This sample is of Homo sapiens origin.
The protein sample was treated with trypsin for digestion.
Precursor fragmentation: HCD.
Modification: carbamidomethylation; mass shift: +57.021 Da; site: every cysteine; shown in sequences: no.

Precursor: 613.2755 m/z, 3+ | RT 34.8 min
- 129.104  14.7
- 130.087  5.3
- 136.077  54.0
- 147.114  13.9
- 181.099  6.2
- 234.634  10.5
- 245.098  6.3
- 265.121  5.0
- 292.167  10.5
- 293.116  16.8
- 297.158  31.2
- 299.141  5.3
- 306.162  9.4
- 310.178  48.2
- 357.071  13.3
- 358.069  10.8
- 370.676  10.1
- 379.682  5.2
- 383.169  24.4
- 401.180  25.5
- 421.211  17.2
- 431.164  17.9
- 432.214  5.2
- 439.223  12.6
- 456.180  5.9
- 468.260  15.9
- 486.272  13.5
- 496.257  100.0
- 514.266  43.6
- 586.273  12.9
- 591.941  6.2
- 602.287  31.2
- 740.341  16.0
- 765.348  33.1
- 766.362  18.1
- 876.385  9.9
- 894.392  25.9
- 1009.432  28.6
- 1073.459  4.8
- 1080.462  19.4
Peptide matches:
1. EDRIPM(ox)ADEYYEYK	99%
Modified residues: oxidation on M6
Precursor error: +9.3 ppm
Share of listed intensity explained: 87%
Cleavages seen: 11 of 13
Organism: Homo sapiens
Observed mass: 1836.805 Da
Identified fragments:
ion	m/z
y1	147.114
y2	310.178
y3	439.223
y4	602.287
y5	765.348
y6	894.392
y7	1009.432
y8	1080.462
b3	401.180
b4	514.266
b5^2	306.162
b6^2	379.682
b9	1073.459
y1-H2O	129.104
y1-NH3	130.087
y2-H2O	292.167
y3-H2O	421.211
y6-H2O	876.385
b3-H2O	383.169
b4-H2O	496.257
b5-H2O^2	297.158
b6-H2O	740.341
b6-H2O^2	370.676
a4	486.272
prec-CH4SO^3	591.941
internal-PM(ox)	245.098
internal-EY-CO	265.121
internal-EY	293.116
internal-PM(ox)AD	431.164
internal-EYY	456.180
immonium Y	136.077